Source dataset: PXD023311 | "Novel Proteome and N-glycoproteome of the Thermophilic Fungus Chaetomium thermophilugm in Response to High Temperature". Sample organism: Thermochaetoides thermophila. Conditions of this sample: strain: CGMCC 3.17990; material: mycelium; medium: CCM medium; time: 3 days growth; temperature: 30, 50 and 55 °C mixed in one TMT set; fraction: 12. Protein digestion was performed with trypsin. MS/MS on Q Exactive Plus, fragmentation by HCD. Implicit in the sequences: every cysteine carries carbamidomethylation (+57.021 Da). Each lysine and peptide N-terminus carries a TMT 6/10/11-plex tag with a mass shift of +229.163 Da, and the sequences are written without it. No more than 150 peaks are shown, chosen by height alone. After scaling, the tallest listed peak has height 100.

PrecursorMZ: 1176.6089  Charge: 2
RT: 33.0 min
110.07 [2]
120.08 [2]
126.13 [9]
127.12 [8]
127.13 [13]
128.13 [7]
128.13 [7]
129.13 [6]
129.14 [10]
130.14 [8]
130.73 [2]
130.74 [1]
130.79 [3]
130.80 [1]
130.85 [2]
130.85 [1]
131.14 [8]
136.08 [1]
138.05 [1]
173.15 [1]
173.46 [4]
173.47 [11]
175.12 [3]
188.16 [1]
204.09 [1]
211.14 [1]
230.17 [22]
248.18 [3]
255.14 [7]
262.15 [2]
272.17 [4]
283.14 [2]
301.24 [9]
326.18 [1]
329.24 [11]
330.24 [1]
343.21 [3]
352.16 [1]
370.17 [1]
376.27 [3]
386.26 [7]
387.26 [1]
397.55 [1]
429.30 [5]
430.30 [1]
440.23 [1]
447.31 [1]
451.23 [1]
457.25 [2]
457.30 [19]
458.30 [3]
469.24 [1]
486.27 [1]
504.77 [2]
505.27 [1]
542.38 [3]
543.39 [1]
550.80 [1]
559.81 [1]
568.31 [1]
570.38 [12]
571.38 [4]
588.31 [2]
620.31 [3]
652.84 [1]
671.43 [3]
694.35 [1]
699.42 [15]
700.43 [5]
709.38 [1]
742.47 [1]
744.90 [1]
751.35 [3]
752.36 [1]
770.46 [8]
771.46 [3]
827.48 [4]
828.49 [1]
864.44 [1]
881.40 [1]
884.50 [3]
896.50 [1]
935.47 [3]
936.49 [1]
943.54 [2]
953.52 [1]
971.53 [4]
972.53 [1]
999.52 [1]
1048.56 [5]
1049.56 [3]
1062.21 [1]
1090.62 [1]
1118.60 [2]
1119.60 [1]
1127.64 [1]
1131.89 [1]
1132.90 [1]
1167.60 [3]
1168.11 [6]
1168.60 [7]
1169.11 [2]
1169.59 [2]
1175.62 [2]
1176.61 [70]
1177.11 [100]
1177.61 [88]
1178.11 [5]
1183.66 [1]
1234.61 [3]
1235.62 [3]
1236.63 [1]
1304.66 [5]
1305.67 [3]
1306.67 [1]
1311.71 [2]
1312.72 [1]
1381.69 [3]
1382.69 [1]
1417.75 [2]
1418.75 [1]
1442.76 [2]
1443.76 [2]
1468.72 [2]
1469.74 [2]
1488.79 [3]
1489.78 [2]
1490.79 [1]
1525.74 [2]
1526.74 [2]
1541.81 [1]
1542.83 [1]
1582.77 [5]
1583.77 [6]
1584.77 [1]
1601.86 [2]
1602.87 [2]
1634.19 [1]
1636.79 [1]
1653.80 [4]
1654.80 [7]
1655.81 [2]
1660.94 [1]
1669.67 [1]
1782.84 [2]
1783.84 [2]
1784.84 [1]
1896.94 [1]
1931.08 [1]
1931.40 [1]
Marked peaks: 1177.11 = precursor²⁺ iso1, 1177.61 = precursor²⁺ iso2, 1176.61 = precursor²⁺, 230.17 = cleaved tag, 457.30 = b3, 699.42 = b5, 127.13 = reporter ion, 570.38 = b4, 329.24 = b1, 129.14 = reporter ion, 301.24 = a1, 126.13 = reporter ion, 127.12 = reporter ion, 131.14 = reporter ion, 770.46 = b6, 130.14 = reporter ion, 128.13 = reporter ion, 386.26 = b2, 128.13 = reporter ion, 1654.80 = y16 iso1, 1168.60 = precursor-NH3²⁺ iso1, 255.14 = y2-NH3, 129.13 = reporter ion, 1168.11 = precursor-NH3²⁺, 1583.77 = y15 iso1, 700.43 = b5 iso1, 1048.56 = y9, 1178.11 = precursor²⁺ iso3, 429.30 = a3, 1304.66 = b12, 1582.77 = y15, 971.53 = b9, 1653.80 = y16, 272.17 = y2, 827.48 = b7, 571.38 = b4 iso1, 1234.61 = y11, 1049.56 = y9 iso1, 935.47 = y8, 1488.79 = b14, 1305.67 = b12 iso1, 542.38 = a4, 671.43 = a5, 343.21 = y3, 1167.60 = precursor-H2O²⁺, 1381.69 = y12, 1235.62 = y11 iso1, 884.50 = b8, 771.46 = b6 iso1, 175.12 = y1, 458.30 = b3 iso1, 751.35 = y6, 620.31 = y5, 1783.84 = y17 iso1, 1169.11 = precursor-NH3²⁺ iso2, 1602.87 = b15 iso1, 1525.74 = y14, 283.14 = NAP internal, 1655.81 = y16 iso2, 1489.78 = b14 iso1, 943.54 = a9, 1468.72 = y13, 1782.84 = y17, 1118.60 = b10, 457.25 = y4, 1526.74 = y14 iso1, 1417.75 = b13, 120.08 = immonium F, 1469.74 = y13 iso1, 1601.86 = b15, 972.53 = b9 iso1, 1418.75 = b13 iso1, 1784.84 = y17 iso2, 1490.79 = b14 iso2, 136.08 = immonium Y, 326.18 = y3-NH3, 742.47 = a6, 330.24 = b1 iso1, 543.39 = a4 iso1, 1306.67 = b12 iso2, 430.30 = a3 iso1, 387.26 = b2 iso1, 953.52 = b9-H2O, 1584.77 = y15 iso2, 1382.69 = y12 iso1, 864.44 = y7, 752.36 = y6 iso1, 828.49 = b7 iso1, 440.23 = y4-NH3, 1236.63 = y11 iso2, 1119.60 = b10 iso1
Candidate peptides:
1) VGAIEAGGSFGELALMYNAPR | secure, 99%
Chemical formula: C102[13C]4H167N26[15N]O31S; Error: -4.8 ppm; Explained intensity: 87%; Cleavages seen: 19 of 20; Protein: cAMP-dependent protein kinase regulatory subunit (CTHT_0052350, G0SDM9); Residues: 199-219; Species: Chaetomium thermophilum; Neutral mass: 2351.203 Da; Residues whose order the peaks leave open: G11-E12